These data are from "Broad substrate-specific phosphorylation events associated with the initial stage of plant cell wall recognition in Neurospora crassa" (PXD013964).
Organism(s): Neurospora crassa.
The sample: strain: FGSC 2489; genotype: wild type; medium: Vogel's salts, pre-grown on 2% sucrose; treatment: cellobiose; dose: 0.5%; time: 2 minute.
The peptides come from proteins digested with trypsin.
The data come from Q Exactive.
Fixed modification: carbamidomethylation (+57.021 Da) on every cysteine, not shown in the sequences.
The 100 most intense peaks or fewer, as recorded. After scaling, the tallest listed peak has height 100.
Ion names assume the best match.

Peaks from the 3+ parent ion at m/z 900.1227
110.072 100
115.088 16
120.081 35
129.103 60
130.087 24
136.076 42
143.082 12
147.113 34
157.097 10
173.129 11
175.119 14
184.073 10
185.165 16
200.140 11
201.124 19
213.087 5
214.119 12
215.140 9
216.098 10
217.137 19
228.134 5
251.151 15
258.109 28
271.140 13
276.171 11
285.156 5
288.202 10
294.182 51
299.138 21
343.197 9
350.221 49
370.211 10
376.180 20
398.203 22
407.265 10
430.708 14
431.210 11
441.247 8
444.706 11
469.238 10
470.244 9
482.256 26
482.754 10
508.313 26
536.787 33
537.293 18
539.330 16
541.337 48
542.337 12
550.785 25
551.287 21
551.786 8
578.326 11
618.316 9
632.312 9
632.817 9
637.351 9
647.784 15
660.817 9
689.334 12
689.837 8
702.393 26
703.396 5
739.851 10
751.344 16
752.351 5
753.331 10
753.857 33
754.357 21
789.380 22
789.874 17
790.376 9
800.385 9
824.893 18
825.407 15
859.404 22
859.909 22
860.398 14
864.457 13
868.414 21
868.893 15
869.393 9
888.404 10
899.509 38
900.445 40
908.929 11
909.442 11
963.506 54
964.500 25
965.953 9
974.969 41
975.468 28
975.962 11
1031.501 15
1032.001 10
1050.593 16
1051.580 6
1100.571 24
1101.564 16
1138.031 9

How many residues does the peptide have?
Number of residues: 24.

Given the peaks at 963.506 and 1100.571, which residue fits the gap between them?
The separation is 137.065, consistent with histidine (H) at residue mass 137.059.

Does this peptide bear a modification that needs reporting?
No modification to report.

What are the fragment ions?
110.072 imm H, 129.103 y1-H2O, 963.506 b8, 294.182 y2, 350.221 b3, 136.076 imm Y, 974.969 b18^2, 120.081 imm F, 147.113 y1, 753.857 b13^2, 975.468 b18^2 isotope, 258.109 int(GEA), 482.256 b8^2, 508.313 y4, 550.785 b9^2, 130.087 y1-NH3, 1100.571 b9, 859.909 b16-H2O^2 isotope, 859.404 b16-H2O^2, 789.380 b14^2, 754.357 b13^2 isotope, 551.287 b9^2 isotope, 868.414 b16^2, 824.893 b15^2, 115.088 int(AA-CO), 1050.593 y9, 185.165 a2, 1031.501 b19^2, 251.151 int(LH), 143.082 int(AA), 214.119 int(VN), 689.334 b12^2, 908.929 b17-H2O^2, 975.962 b18^2 2nd isotope, 200.140 int(NL-CO), 909.442 b17-NH3^2, 276.171 y2-H2O, 578.326 b5, 482.754 b8^2 isotope, 407.265 y3, 1032.001 b19^2 isotope, 632.312 b10^2, 1138.031 b21-NH3^2, 637.351 y5, 215.140 int(TL), 965.953 b18-H2O^2, 632.817 b10^2 isotope, 660.817 b11^2, 551.786 b9^2 2nd isotope, 689.837 b12^2 isotope, 228.134 int(NL)

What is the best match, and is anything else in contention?
VLHIDRNDHYGGEAASVNLETLFK
Assignment confidence: 99%

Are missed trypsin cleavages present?
1 (after R6).

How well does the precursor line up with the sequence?
Expected m/z 900.1243; deviation -1.8 ppm.

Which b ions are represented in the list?
b3, b5, b8, b9, b10, b11, b12, b13, b14, b15, b16, b18 and b19.

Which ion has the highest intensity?
Ion: imm H. m/z: 110.072. Corresponds to the immonium ion of histidine.